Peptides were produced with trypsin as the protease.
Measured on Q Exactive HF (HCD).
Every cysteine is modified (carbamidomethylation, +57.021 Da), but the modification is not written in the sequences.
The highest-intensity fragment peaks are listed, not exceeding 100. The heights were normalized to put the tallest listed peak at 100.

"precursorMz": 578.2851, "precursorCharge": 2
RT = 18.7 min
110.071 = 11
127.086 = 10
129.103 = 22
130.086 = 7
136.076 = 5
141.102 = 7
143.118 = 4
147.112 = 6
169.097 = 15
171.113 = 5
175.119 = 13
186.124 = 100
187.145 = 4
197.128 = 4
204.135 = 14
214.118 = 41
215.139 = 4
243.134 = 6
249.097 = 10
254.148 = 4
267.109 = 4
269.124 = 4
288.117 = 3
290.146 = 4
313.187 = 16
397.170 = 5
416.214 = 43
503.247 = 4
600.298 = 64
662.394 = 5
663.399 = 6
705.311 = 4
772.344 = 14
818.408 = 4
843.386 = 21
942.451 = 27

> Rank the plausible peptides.
NVVAGDPSPDGK
Conf.: very high

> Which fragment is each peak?
186.124 (a2), 600.298 (y6), 416.214 (y4), 214.118 (b2), 942.451 (y10), 129.103 (y1-H2O), 843.386 (y9), 313.187 (b3), 772.344 (y8), 204.135 (y2), 130.086 (y1-NH3), 147.112 (y1), 171.113 (VA internal), 397.170 (DPSP internal), 503.247 (y5), 143.118 (VA-CO internal)

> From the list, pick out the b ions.
b2 and b3.

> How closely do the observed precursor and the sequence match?
-1.0 ppm, based on a calculated m/z of 578.2857.